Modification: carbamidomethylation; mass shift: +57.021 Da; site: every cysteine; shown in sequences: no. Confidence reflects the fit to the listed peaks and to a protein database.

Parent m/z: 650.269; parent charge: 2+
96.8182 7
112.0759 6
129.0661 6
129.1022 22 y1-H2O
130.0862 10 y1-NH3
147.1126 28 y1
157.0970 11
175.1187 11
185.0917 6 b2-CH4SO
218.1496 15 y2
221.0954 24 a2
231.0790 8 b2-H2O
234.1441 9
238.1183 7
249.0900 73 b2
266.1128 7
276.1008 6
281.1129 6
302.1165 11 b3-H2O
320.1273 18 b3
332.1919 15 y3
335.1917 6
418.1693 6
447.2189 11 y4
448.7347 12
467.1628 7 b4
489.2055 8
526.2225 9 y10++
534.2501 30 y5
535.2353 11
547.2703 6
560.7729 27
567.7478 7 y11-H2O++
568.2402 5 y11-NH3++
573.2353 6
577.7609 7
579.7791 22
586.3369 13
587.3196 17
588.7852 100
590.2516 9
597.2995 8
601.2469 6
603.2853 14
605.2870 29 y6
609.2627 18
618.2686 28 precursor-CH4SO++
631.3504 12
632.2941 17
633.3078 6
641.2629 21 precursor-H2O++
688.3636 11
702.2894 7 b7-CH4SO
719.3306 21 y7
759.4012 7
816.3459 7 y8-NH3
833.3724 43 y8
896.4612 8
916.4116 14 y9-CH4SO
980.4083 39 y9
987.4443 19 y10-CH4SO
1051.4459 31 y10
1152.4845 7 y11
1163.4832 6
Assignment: M[Oxidation]TAM[Oxidation]NNASDNAK
Probability: 99%
Other contenders: n/a
Chemical formula: C48H82N16O22S2
Cleavages seen: 11 of 11
Observed mass: 1298.523 Da

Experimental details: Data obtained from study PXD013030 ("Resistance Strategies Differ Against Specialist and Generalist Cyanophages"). The sample: organism: Synechococcus; treatment: cyanophage infection. The peptides result from digestion with trypsin. Run on Q Exactive, fragmented with HCD.